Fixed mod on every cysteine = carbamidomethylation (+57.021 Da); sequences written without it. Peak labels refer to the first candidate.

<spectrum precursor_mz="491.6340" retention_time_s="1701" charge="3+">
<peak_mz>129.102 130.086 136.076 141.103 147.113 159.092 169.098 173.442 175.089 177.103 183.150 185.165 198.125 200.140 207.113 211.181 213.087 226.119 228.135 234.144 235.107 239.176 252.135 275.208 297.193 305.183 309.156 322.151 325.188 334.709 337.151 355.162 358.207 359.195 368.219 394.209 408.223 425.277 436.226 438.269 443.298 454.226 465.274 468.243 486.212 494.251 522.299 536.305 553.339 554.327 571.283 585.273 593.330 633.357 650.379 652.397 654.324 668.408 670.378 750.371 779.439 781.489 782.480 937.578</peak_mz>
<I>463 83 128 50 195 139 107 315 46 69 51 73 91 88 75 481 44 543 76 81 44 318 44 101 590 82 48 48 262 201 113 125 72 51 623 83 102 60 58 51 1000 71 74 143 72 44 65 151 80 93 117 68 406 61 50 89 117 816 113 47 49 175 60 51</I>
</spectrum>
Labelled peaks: 129.102 = y1-H2O, 130.086 = y1-NH3, 141.103 = internal PA-CO, 147.113 = y1, 169.098 = internal PA, 198.125 = internal PQ-CO, 200.140 = internal AK, 211.181 = a2, 226.119 = internal PQ, 228.135 = internal AGV, 239.176 = b2, 275.208 = y2, 297.193 = internal PAK, 325.188 = internal PAGV, 334.709 = y6^2, 355.162 = internal EPAG, 368.219 = b3, 394.209 = internal PQPA, 438.269 = internal VLPQ, 443.298 = y4, 465.274 = b4, 536.305 = b5, 553.339 = y11^2, 554.327 = y5-NH3, 593.330 = b6, 668.408 = y6, 781.489 = y7, 937.578 = y9
Putative peptide: (+26.02)-VIEPAGVLPQPAKK
P(correct): 0.90
Calculated mass: 1471.8762 Da
Mass error: +2.7 ppm
Share of listed intensity explained: 72%
Cleavages seen: 10 of 13
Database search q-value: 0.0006
Source protein: L-erythro-3,5-diaminohexanoate dehydrogenase (kdd, Q8RHX3)
Taxon: Fusobacterium nucleatum

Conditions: This sample is of Fusobacterium nucleatum subsp. nucleatum ATCC 23726 origin. Sample details: strain: ATCC 23726. For digestion, trypsin was used. The peptide ions were fragmented by HCD; the mass spectrometer was Orbitrap Fusion.